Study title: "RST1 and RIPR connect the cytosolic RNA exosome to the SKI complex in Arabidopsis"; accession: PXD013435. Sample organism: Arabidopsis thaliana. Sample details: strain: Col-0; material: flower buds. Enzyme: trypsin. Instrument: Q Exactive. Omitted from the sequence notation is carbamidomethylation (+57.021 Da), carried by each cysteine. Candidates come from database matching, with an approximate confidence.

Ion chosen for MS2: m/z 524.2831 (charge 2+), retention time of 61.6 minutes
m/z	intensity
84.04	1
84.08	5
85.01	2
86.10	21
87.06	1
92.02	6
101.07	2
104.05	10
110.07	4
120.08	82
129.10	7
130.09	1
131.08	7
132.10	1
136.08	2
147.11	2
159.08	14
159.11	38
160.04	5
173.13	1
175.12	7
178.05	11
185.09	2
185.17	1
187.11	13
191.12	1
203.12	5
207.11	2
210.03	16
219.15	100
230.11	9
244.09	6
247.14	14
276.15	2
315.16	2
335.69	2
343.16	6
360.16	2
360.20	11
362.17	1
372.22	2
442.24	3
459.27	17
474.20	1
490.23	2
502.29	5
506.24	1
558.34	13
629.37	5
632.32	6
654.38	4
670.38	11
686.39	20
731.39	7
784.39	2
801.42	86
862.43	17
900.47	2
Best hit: FVN(+0.98)GAVVGQR
Confidence: 99%
Precursor mass error: +0.7 ppm
Explained intensity: 60%
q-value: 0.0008
Neutral mass: 1046.552 Da
Peak labels:
mz,ion
84.04,imm(Q-NH3)
101.07,imm(Q)
120.08,imm(F)
175.12,y1+
219.15,a2+
244.09,internal N(+0.98)GA
247.14,b2+
343.16,internal VN(+0.98)GA
360.20,y3+
362.17,b3+
442.24,y4-NH3+
459.27,y4+
490.23,b5+
558.34,y5+
629.37,y6+
686.39,y7+
784.39,y8-NH3+
801.42,y8+